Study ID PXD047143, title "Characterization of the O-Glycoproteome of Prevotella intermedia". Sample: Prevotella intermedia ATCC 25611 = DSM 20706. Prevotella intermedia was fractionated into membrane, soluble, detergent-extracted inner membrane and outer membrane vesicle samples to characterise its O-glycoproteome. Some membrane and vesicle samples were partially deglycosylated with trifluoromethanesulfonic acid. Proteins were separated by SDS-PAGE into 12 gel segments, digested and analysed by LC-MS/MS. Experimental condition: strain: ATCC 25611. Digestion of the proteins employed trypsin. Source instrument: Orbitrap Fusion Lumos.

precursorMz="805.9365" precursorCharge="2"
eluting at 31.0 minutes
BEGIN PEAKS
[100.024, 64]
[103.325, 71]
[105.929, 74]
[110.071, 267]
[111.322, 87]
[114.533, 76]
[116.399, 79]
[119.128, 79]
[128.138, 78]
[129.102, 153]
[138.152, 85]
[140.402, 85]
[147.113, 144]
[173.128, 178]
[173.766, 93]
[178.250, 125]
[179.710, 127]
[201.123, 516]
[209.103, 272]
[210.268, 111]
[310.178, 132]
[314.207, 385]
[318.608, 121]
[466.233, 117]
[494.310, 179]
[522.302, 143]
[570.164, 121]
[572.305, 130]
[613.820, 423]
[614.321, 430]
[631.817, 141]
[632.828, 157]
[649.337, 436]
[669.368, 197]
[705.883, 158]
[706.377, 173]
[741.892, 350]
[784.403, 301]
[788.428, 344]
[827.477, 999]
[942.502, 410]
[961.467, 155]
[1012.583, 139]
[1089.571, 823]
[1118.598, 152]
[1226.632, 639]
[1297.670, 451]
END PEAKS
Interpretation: SLIAHFDVRPAEQK (high, 99%)
Monoisotopic mass: 1609.8576 Da
Explained intensity: 71%
Bond coverage: 8 of 13
Protein match: Uncharacterized protein (CTM62_10860, A0A2A6EI94)
Species: Prevotella intermedia
Measured neutral mass: 1609.858 Da
Order taken from the database: S1-L2, V8-R9, P10-Q13
Fragment matches:
BEGIN PEAKS
[100.024, 64] [?]
[103.325, 71] [?]
[105.929, 74] [?]
[110.071, 267] [H immonium]
[111.322, 87] [?]
[114.533, 76] [?]
[116.399, 79] [?]
[119.128, 79] [?]
[128.138, 78] [?]
[129.102, 153] [y1-H2O]
[138.152, 85] [?]
[140.402, 85] [?]
[147.113, 144] [y1]
[173.128, 178] [a2]
[173.766, 93] [?]
[178.250, 125] [?]
[179.710, 127] [?]
[201.123, 516] [b2]
[209.103, 272] [AH internal]
[210.268, 111] [?]
[310.178, 132] [?]
[314.207, 385] [b3]
[318.608, 121] [?]
[466.233, 117] [?]
[494.310, 179] [a5]
[522.302, 143] [b5]
[570.164, 121] [?]
[572.305, 130] [y5]
[613.820, 423] [y10++]
[614.321, 430] [y10++ M+1]
[631.817, 141] [?]
[632.828, 157] [?]
[649.337, 436] [y11++]
[669.368, 197] [b6]
[705.883, 158] [y12++]
[706.377, 173] [?]
[741.892, 350] [?]
[784.403, 301] [b7]
[788.428, 344] [?]
[827.477, 999] [y7]
[942.502, 410] [y8]
[961.467, 155] [?]
[1012.583, 139] [?]
[1089.571, 823] [y9]
[1118.598, 152] [b10-H2O]
[1226.632, 639] [y10]
[1297.670, 451] [y11]
END PEAKS